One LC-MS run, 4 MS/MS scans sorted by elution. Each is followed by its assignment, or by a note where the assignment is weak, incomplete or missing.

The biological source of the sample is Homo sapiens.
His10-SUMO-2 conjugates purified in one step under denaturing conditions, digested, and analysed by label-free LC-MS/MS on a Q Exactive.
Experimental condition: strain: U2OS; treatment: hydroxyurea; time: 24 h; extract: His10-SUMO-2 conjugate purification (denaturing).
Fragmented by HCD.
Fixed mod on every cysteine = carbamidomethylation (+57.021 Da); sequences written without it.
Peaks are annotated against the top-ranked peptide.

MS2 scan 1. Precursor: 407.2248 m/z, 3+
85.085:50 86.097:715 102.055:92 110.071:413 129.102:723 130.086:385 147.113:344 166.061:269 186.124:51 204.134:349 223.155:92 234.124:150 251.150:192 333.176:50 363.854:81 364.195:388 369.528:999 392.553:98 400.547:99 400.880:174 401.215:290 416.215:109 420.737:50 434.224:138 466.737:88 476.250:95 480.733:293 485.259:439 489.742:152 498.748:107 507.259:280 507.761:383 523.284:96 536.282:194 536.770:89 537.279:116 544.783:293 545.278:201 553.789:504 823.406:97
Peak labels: 147.11 is y1 | 333.18 is y3 | 434.22 is y4 | 420.74 is y7(2+) | 485.26 is y8(2+) | 553.79 is y9(2+) | 369.53 is y9(3+) | 251.15 is b2 | 537.28 is b9(2+) | 129.10 is y1-18 | 130.09 is y1-17 | 416.22 is y4-18 | 476.25 is y8-18(2+) | 544.78 is y9-18(2+) | 545.28 is y9-17(2+) | 223.16 is a2 | 401.22 is parent-18(3+) | 86.10 is imm L/I | 102.06 is imm E | 110.07 is imm H
Call: IHERIHTGEK (about even); else LHQ(deam)RIHTGEK (less likely); else IHQ(deam)RIHTGEK (less likely); else LHQ(deam)RLHTGEK (less likely)

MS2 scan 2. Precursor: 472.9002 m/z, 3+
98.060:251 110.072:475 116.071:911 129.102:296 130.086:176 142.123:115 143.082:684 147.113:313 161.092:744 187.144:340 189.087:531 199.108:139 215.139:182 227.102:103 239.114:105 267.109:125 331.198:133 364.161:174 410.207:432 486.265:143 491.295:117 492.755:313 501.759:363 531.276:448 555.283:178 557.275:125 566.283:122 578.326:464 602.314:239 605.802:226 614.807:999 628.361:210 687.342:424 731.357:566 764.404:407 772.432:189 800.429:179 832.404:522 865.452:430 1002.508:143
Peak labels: 491.30 is y4 | 578.33 is y5 | 764.40 is y6 | 865.45 is y7 | 1002.51 is y8 | 501.76 is y8(2+) | 566.28 is y9(2+) | 614.81 is y10(2+) | 410.21 is y10(3+) | 189.09 is b2 | 116.07 is y2-17(2+) | 492.76 is y8-18(2+) | 557.28 is y9-18(2+) | 605.80 is y10-18(2+) | 161.09 is a2 | 199.11 is int. TP | 227.10 is int. PE | 239.11 is int. HT | 267.11 is int. EH | 364.16 is int. PEH | 110.07 is imm H
Call: STPEHTWSSRKT (almost certain)

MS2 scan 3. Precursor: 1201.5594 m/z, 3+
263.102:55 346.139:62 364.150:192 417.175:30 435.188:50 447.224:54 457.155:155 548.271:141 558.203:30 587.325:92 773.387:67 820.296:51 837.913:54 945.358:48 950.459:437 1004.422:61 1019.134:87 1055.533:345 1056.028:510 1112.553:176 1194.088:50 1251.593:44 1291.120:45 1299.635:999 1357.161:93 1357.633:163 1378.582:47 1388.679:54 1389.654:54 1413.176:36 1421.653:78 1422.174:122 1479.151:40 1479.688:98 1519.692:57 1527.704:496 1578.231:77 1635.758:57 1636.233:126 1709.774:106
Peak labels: 587.33 is y6 | 773.39 is y8 | 1388.68 is y14 | 950.46 is y18(2+) | 1055.53 is y20(2+) | 1112.55 is y21(2+) | 1194.09 is y22(2+) | 1299.64 is y24(2+) | 1357.16 is y25(2+) | 1421.65 is y26(2+) | 1479.15 is y27(2+) | 1527.70 is y28(2+) | 1578.23 is y29(2+) | 1635.76 is y30(2+) | 447.22 is b4 | 548.27 is b5 | 1004.42 is b9 | 1378.58 is b12 | 1291.12 is y24-17(2+) | 1413.18 is y26-17(2+) | 263.10 is int. FD | 346.14 is int. FDT-18 | 364.15 is int. FDT | 457.16 is int. PDED | 1056.03 is y20(2+) iso1
Call: AIFDTPDEDPNYNPLPEERPGGFAWGEGQRLGG with an M+1 precursor (highly likely)

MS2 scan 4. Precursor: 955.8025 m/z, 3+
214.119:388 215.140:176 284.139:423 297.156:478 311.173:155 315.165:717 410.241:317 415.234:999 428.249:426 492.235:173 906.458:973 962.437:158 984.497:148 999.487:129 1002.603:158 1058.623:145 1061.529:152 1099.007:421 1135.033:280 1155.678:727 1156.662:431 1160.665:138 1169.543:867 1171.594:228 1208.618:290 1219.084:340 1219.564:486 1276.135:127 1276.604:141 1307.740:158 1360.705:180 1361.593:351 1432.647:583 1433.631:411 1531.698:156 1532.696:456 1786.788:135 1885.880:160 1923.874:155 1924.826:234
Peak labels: 415.23 is y3 | 906.46 is y7 | 1923.87 is y15 | 962.44 is y15(2+) | 1169.54 is y20(2+) | 1219.08 is y21(2+) | 214.12 is b2 | 315.17 is b3 | 428.25 is b4 | 297.16 is b3-18 | 410.24 is b4-18 | 215.14 is int. TL | 284.14 is int. PW | 492.24 is int. PAWH
Call: VNTLVAAANSLDNLCRMDPAWHPWL with an M+1 precursor (about even); else VNTLVAAAN(deam)SLDNLCRMDPAWHPWL (less likely); else VNTLVAAANSLDN(deam)LCRMDPAWHPWL (less likely)